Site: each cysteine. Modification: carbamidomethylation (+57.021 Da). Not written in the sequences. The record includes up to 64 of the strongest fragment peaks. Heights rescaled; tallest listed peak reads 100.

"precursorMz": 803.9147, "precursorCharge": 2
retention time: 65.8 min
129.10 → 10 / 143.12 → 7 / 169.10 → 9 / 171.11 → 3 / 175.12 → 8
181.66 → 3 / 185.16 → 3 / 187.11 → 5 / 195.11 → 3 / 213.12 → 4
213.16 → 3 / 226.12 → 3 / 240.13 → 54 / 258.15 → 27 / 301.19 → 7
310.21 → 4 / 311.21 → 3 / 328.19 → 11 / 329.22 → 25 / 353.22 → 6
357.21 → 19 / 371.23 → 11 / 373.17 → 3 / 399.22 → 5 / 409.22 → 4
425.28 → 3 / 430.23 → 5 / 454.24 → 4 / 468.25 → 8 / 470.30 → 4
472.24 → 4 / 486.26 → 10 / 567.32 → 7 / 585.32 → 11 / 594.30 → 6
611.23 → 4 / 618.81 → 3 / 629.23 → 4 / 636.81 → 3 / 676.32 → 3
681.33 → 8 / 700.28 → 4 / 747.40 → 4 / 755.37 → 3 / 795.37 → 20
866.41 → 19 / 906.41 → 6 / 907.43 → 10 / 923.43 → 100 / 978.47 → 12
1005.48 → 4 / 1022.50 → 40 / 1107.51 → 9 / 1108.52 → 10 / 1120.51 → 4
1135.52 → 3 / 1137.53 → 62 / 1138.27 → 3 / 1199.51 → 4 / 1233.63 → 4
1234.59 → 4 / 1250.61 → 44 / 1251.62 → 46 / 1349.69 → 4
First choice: VSAVLDVGANSGQYAR [99%]
Modified residues: none | Molecular formula: C68H111N21O24 | Precursor mass error: +2.3 ppm | Matched intensity: 78% | Backbone bonds with an ion: 12 of 15 | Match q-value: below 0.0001 | Source protein: Conserved protein (Rv1513, P71792) | Residues: 40-55 | Species: Mycobacterium tuberculosis | Measured neutral mass: 1605.815 Da | Order taken from the database: V1-S2, G12-Q13, Y14-A15
Fragment assignments:
* 175.12 = y1
* 409.22 = y3
* 594.30 = y5
* 681.33 = y6
* 795.37 = y7
* 866.41 = y8
* 923.43 = y9
* 1022.50 = y10
* 1137.53 = y11
* 1250.61 = y12
* 1349.69 = y13
* 187.11 = b2
* 258.15 = b3
* 357.21 = b4
* 470.30 = b5
* 585.32 = b6
* 906.41 = y9-17
* 1005.48 = y10-17
* 1120.51 = y11-17
* 169.10 = b2-18
* 240.13 = b3-18
* 567.32 = b6-18
* 329.22 = a4
* 143.12 = int AV-28
* 171.11 = int AV
* 185.16 = int VL-28
* 213.16 = int VL
* 328.19 = int VLD
* 371.23 = int SAVL
* 399.22 = int AVLD
* 1251.62 = y12 M+1

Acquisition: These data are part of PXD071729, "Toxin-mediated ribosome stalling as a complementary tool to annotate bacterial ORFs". Origin (species): Mycobacterium tuberculosis H37Rv. Proteolysis was carried out with trypsin. Tandem mass spectra were obtained on Orbitrap Eclipse.